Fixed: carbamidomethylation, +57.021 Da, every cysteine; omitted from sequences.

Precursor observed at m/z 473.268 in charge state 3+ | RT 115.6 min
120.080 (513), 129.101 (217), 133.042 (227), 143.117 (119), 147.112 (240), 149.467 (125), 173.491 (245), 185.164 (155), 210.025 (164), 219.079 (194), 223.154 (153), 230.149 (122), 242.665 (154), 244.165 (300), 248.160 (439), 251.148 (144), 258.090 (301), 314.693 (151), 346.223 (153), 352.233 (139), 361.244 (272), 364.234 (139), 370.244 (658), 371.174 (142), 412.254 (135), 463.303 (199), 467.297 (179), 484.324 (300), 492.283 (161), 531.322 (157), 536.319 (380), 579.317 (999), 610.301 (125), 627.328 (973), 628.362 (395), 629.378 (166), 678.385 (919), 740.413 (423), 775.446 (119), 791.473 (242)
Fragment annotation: 147.112: y1 +K | 248.160: y2 +T | 361.244: y3 +L | 492.283: y4 +M | 579.317: y5 +S | 678.385: y6 +V | 791.473: y7 +I | 370.244: b3 +KQI | 467.297: b4 +P | 627.328: b5 +C | 740.413: b6 +I | 129.101: y1-H2O | 230.149: y2-H2O | 120.080: b2-H2O++ | 352.233: b3-H2O | 610.301: b5-NH3 | 219.079: int. SM | 258.090: int. PC | 371.174: int. IPC | 133.042: immonium C(cam)
Candidates: {"KQIPCIVSMLTK": "99%"}
Explained intensity: 66%
Backbone bonds with an ion: 9 of 11
Organism: Mus musculus
Neutral mass: 1416.782 Da

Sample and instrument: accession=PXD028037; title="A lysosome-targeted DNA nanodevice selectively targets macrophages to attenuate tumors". The sample originates from Mus musculus. The study asks why tumor-associated macrophages cross-present antigens poorly, linking this to hyperactive lysosomal cysteine protease activity, and tests a lysosome-targeted DNA nanodevice (E64-DNA) that inhibits these proteases in mouse tumor models. Proteomics compared whole-cell lysates of M1 and M2 bone marrow-derived macrophages and sorted M1-like and M2-like tumor-associated macrophages. The peptides result from digestion with trypsin. MS/MS on Orbitrap Fusion Lumos, fragmentation by HCD.